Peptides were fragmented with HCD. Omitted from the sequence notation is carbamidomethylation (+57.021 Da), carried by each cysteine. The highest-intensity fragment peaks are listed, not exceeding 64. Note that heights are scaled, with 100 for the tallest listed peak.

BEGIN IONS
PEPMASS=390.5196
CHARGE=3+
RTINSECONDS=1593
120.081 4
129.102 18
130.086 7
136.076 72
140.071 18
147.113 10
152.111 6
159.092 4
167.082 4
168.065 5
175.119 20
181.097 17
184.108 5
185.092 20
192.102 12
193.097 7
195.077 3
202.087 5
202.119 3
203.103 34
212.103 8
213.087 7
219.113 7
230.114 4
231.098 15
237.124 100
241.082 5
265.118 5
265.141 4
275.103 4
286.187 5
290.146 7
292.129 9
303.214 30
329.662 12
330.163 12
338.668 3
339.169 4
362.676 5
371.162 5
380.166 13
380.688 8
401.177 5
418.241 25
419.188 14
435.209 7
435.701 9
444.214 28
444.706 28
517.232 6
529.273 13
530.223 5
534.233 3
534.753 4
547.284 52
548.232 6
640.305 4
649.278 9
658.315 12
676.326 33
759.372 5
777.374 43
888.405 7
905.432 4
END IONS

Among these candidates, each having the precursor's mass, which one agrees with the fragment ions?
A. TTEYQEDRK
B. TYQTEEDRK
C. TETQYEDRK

Answer: B (TYQTEEDRK).

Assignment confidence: almost certain, 99%
Ions assigned:
237.124	a(2)+
136.076	immonium Y
547.284	y(4)+
777.374	y(6)+
203.103	TE-CO internal
676.326	y(5)+
303.214	y(2)+
444.214	y(7)-H2O++
444.706	y(7)-NH3++
418.241	y(3)+
129.102	y(1)-H2O+
231.098	TE internal
529.273	y(4)-H2O+
658.315	y(5)-H2O+
329.662	y(5)-H2O++
147.113	y(1)+
292.129	YQ internal
212.103	QT-H2O internal
130.086	y(1)-NH3+
888.405	y(7)-NH3+
213.087	TE-H2O internal
152.111	y(2)++
286.187	y(2)-NH3+
530.223	EEDR internal
401.177	EDR internal
265.118	b(2)+
265.141	y(4)-H2O++
534.753	y(8)++
230.114	QT internal
905.432	y(7)+
338.668	y(5)++
202.119	QT-CO internal